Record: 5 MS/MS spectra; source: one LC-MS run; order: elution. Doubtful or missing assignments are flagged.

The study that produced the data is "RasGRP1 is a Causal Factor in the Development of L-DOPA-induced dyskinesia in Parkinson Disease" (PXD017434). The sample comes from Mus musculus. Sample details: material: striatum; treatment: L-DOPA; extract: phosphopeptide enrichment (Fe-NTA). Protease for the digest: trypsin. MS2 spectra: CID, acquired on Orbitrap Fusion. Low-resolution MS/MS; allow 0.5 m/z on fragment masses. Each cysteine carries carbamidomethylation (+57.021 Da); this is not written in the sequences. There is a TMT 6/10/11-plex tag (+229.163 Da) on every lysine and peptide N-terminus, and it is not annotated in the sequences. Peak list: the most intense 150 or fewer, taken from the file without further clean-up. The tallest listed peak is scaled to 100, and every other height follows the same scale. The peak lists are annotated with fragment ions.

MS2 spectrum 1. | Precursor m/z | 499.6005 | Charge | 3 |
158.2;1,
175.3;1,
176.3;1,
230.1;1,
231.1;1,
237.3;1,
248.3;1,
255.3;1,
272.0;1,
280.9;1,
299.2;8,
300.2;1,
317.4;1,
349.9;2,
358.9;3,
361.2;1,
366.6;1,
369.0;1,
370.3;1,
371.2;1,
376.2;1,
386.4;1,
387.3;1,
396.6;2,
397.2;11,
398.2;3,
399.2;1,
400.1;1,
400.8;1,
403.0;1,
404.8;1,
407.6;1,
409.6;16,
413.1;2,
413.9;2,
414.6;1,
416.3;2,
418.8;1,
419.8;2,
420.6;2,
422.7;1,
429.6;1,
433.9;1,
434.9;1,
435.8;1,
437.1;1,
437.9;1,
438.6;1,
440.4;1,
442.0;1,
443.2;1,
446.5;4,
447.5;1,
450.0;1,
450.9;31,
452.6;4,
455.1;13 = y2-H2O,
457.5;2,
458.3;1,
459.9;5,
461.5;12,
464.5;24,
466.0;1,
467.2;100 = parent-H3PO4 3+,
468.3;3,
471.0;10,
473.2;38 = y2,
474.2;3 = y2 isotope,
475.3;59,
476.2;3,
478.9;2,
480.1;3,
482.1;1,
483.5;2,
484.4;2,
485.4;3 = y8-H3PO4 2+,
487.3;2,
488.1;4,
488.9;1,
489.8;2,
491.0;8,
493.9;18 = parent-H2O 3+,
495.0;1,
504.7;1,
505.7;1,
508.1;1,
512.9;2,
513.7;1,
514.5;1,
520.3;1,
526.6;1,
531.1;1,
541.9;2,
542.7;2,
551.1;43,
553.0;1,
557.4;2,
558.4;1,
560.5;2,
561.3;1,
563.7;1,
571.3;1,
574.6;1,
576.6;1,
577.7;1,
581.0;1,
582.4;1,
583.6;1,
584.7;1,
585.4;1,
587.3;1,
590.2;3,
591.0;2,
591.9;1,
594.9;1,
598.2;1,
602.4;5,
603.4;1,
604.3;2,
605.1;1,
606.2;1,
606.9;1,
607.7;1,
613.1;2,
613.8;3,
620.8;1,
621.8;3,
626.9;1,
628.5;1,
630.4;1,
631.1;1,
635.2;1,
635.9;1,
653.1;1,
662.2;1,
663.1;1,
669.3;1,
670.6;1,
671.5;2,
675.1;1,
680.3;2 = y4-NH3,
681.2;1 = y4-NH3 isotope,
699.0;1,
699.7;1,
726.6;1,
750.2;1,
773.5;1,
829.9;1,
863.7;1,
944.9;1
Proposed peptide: SLGGQQGS(+79.97)PK
Est. probability: 75%
Neutral mass: 1495.780 Da

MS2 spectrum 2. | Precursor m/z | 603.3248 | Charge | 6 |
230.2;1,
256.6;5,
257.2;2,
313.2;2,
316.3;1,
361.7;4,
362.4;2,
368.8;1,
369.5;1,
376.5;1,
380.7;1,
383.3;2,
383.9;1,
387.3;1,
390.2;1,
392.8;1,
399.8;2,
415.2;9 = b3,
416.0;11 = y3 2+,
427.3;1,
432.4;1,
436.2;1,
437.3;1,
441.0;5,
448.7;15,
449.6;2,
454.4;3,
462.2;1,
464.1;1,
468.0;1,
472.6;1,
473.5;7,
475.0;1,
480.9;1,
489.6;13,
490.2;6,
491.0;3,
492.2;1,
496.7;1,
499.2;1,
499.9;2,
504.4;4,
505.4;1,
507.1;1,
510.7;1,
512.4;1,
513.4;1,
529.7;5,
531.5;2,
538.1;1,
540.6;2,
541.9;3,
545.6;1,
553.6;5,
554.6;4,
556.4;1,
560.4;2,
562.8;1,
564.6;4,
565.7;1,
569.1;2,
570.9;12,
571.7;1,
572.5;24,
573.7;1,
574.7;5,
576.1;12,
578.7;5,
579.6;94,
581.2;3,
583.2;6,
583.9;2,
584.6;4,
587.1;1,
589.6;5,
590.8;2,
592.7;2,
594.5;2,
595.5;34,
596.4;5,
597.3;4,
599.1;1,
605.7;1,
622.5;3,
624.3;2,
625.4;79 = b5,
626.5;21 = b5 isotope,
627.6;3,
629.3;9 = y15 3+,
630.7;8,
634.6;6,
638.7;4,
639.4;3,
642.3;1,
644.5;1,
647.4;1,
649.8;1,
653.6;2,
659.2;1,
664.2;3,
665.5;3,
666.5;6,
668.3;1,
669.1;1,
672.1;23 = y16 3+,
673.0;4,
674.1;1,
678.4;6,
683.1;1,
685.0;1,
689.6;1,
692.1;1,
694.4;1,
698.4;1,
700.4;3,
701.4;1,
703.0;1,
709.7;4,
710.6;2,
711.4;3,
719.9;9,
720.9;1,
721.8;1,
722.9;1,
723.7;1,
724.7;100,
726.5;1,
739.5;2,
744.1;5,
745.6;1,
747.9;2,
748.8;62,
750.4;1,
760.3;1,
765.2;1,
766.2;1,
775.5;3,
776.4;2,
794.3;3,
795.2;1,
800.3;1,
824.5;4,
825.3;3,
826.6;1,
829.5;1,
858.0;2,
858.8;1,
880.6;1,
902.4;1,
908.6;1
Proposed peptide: GGAPLPPS(+79.97)GSKDQAVGAGGEFGGHDKPK
Est. probability: 55%
Could also be: GGAPLPPSGS(+79.97)KDQAVGAGGEFGGHDKPK (45%)
Neutral mass: 3613.905 Da

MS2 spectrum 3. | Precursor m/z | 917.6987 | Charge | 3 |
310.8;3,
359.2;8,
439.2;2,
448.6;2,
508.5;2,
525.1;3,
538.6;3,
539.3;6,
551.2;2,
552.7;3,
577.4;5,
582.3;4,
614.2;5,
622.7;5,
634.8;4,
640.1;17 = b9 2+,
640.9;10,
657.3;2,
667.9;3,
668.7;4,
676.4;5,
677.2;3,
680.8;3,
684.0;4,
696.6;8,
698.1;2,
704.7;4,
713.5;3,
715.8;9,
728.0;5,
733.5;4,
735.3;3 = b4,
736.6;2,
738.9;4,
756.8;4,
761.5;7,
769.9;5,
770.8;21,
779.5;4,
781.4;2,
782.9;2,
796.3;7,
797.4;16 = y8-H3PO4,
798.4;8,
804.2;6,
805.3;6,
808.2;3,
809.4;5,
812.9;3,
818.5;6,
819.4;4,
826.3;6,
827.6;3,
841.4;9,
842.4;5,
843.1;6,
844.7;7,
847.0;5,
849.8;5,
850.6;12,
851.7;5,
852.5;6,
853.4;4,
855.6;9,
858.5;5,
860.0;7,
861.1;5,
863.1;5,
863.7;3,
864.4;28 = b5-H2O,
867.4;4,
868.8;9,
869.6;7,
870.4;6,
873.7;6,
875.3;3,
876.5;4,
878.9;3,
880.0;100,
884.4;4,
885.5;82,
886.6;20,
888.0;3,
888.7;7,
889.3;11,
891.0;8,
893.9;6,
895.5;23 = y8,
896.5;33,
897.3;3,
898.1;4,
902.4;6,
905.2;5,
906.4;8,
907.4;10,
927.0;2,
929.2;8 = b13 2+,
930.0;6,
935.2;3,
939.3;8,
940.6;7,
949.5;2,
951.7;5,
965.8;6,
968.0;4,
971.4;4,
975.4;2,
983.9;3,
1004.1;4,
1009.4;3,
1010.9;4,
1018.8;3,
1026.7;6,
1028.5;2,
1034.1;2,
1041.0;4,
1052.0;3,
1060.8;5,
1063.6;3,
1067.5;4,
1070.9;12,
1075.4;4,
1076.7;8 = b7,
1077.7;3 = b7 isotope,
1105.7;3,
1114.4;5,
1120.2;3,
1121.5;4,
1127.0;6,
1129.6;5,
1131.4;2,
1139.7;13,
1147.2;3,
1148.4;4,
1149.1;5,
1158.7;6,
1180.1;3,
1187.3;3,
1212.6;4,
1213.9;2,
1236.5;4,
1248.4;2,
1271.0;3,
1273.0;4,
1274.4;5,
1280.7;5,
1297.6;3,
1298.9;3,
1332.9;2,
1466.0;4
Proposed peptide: ECSEFGHSDTCWMPGQSS(+79.97)PSR
Est. probability: 70%
Could also be: ECSEFGHSDTCWMPGQS(+79.97)SPSR (20%); ECSEFGHSDTCWMPGQSSPS(+79.97)R (10%)
Neutral mass: 2750.074 Da

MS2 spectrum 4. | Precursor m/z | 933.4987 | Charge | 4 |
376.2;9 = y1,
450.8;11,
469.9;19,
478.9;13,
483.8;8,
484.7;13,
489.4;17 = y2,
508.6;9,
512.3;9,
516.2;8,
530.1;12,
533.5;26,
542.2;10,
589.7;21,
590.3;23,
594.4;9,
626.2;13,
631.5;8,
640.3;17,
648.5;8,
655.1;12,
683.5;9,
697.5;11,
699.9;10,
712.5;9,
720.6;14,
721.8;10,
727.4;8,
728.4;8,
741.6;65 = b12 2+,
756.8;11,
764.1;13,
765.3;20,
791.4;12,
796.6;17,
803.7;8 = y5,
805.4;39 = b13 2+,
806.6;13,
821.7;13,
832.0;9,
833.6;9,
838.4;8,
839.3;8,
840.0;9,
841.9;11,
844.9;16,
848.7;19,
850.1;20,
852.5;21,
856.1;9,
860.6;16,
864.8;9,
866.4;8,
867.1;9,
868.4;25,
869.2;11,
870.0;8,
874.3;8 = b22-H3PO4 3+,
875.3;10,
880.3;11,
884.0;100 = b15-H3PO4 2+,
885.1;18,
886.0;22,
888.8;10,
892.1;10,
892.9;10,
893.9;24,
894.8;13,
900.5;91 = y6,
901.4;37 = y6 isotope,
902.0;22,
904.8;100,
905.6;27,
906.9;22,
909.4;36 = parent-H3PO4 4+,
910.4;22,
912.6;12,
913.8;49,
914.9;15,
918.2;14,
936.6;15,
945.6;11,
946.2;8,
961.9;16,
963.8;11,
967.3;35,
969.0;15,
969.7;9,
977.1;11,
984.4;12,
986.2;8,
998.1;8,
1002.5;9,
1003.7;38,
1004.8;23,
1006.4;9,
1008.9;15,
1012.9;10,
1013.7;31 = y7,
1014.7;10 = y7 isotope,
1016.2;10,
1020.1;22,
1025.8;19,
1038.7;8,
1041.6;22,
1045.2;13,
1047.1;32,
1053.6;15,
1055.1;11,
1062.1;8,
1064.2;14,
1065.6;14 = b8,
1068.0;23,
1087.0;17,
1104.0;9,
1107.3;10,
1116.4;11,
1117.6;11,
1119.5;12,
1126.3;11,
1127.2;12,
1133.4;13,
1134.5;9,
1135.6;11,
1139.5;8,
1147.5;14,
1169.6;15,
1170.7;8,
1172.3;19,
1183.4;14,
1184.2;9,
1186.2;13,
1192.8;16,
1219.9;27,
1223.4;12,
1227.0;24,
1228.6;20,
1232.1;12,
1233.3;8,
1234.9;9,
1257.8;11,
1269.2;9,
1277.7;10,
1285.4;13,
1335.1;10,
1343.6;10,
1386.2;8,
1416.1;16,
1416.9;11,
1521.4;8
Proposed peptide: RPTPATLVLTSDQSS(+79.97)PEIDEDRIPNSLLK
Est. probability: 85%
Could also be: RPTPATLVLTSDQS(+79.97)SPEIDEDRIPNSLLK (10%)
Calculated mass: 3729.9596 Da
Neutral mass: 3729.966 Da

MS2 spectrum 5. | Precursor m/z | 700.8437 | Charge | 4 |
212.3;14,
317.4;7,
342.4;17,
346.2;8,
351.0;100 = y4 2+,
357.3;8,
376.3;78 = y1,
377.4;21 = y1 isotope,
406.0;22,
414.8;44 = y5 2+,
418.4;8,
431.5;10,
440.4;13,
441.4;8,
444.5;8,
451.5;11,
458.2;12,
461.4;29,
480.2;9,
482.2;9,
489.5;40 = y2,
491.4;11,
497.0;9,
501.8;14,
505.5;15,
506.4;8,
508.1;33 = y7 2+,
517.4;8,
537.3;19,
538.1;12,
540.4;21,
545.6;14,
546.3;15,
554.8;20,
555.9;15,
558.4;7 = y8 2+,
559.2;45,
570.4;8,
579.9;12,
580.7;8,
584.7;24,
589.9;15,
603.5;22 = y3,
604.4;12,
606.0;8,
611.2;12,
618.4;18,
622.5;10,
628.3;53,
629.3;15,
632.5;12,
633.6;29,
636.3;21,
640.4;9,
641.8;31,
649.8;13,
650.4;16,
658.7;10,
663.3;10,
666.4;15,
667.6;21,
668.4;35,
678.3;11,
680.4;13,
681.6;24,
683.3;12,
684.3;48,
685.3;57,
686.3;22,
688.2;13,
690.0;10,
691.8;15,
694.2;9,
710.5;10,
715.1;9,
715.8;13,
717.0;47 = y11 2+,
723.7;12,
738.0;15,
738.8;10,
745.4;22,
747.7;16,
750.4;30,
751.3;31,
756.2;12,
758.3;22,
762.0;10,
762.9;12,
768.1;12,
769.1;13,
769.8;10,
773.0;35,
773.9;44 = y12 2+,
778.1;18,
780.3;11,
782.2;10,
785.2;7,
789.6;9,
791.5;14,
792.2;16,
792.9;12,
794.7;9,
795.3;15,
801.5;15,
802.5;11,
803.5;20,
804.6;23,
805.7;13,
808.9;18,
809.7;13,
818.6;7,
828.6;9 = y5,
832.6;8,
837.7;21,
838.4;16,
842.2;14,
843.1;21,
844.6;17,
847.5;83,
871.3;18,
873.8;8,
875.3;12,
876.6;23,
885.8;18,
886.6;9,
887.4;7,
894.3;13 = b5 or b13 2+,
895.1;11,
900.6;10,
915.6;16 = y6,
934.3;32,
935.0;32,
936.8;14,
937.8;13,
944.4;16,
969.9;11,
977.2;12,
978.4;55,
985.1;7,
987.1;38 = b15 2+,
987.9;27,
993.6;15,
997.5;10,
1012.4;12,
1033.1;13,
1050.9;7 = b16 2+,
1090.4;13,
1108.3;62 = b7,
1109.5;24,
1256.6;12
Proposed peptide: Y(+79.97)SSCSTIFLDDSTVSQPNLK
Est. probability: 55%
Could also be: YS(+79.97)SCSTIFLDDSTVSQPNLK (15%); YSS(+79.97)CSTIFLDDSTVSQPNLK (15%); YSSCS(+79.97)TIFLDDSTVSQPNLK (10%)
Neutral mass: 2799.346 Da